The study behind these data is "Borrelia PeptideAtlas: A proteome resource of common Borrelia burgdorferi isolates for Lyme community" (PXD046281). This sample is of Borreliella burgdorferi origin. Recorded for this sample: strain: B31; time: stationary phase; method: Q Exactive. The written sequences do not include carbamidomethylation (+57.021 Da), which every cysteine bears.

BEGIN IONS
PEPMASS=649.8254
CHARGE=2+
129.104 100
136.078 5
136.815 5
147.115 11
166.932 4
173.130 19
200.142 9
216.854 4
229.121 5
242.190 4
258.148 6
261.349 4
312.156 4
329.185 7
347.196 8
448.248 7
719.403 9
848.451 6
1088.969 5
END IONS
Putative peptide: unassigned
Neutral mass: 1297.636 Da